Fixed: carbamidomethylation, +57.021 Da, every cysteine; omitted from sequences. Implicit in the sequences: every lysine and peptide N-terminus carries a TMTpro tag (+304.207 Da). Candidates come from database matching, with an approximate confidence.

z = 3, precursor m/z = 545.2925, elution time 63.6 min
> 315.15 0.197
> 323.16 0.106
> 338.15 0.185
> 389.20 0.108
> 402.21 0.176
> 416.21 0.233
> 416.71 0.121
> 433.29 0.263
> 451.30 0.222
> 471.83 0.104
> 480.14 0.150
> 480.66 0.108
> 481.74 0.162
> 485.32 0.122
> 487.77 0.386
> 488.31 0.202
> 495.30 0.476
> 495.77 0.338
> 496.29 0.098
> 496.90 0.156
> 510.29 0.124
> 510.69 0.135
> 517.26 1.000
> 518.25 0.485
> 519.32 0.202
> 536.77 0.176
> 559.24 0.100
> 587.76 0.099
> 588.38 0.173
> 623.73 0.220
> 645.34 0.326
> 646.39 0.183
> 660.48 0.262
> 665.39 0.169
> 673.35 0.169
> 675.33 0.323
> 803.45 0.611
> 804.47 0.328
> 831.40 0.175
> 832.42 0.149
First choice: QLEQWQGAVDR
Certainty: 0.99
Modifications: only the fixed ones; Theoretical neutral mass: 1632.8545 Da; Precursor error: +0.7 ppm; Cleavages seen: 8 of 10; Source protein: Ribonuclease D (KY5_6199c, A0A291QI67); Protein's organism: Streptomyces formicae; Residues whose order the peaks leave open: L2-E3, D10-R11
Fragment ions: 389.20 y3+, 517.26 y5+, 645.34 y6+, 323.16 y6++, 831.40 y7+, 416.21 y7++, 480.14 y8++, 433.29 b1+, 675.33 b3+, 803.45 b4+, 495.30 b5++, 559.24 b6++, 587.76 b7++, 673.35 b9++, 804.47 b4+ isotope

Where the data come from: The sample comes from Streptomyces formicae. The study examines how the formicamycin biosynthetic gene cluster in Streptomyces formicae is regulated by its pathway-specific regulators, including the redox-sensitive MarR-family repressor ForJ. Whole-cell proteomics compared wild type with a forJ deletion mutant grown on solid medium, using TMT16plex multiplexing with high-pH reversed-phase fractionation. Recorded for this sample: material: whole-cell biomass; medium: SFM agar; time: 5 days growth. The peptides result from digestion with trypsin. Tandem mass spectra were obtained on Orbitrap Eclipse by means of CID fragmentation. The fragment scans are low resolution (about ±0.5 m/z).